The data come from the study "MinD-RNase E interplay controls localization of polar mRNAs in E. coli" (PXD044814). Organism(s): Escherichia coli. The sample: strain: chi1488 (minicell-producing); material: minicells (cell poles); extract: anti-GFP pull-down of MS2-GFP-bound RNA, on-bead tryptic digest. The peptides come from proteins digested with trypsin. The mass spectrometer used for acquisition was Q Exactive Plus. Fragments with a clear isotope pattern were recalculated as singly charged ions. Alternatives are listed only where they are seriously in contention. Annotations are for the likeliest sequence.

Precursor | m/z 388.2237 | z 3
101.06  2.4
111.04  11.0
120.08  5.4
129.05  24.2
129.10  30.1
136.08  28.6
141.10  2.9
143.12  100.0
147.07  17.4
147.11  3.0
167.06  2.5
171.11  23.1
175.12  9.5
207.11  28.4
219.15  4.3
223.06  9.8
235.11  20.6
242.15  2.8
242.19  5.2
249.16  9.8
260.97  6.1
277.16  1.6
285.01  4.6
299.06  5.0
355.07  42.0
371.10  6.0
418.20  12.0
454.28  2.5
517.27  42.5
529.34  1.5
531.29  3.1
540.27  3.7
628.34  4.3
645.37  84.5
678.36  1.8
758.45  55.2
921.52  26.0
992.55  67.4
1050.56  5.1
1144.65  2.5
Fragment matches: y1 = 175.12, y3 = 418.20, y4 = 517.27, y5 = 645.37, y6 = 758.45, y7 = 921.52, y8 = 992.55, b2 = 171.11, b3 = 242.15, y5-17 = 628.34, a2 = 143.12, int. AY-28 = 207.11, int. AY = 235.11, int. IK = 242.19, int. YI-28 = 249.16, int. YI = 277.16, imm. Y = 136.08
Interpretation: GLAYIKVNER
Match probability: 0.99
Alternative assignments: none
Mods: none; Share of listed intensity explained: 73%; Bond coverage: 7 of 9; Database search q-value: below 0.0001; Source protein: Aspartate--tRNA ligase (aspS, Q8XCI7); Neutral mass: 1161.649 Da; Residues the ladder does not order: G1-L2, N8-E9